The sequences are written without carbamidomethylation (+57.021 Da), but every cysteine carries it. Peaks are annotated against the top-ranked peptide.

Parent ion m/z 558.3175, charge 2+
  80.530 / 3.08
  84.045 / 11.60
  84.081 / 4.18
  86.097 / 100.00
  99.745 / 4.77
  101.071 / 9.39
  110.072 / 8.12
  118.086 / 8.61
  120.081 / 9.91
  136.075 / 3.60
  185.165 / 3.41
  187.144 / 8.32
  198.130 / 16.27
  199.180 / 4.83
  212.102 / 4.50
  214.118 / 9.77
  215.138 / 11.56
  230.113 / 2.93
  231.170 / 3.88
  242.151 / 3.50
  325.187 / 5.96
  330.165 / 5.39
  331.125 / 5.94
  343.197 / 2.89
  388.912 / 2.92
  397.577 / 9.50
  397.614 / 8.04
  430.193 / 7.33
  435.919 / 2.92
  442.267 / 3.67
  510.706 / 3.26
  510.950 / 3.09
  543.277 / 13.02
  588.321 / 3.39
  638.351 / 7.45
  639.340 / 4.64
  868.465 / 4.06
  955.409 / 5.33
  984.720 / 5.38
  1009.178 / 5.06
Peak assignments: {"118.086": "y1", "231.170": "y2", "214.118": "b2", "430.193": "b4", "543.277": "b5", "442.267": "y4-H2O", "638.351": "b6-H2O", "639.340": "b6-NH3", "187.144": "TL-CO internal", "212.102": "QT-H2O internal", "215.138": "TL internal", "230.113": "QT internal", "242.151": "IQ internal", "325.187": "IQT-H2O internal", "330.165": "TDI internal", "331.125": "NTD internal", "343.197": "IQT internal", "84.045": "immonium Q-NH3", "86.097": "immonium L/I", "101.071": "immonium Q"}
Top hit: VNTDIIQTLV (confidence 0.99)
Mods: none
Chemical formula: C49H86N12O17
Precursor mass error: -2.6 ppm
Matched intensity: 67%
Bonds covered: 5 of 9
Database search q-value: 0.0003
Source protein: Dihydrolipoamide acetyltransferase component of pyruvate dehydrogenase complex (A0A3Q0KH03)
Residues: 474-483
Observed mass: 1114.620 Da

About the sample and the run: The sample under study is from Schistosoma mansoni. The sample: material: esophageal fragment of adult worm; time: adult, 45 days after mouse infection. Cleavage enzyme: trypsin. Acquisition was done on Q Exactive HF.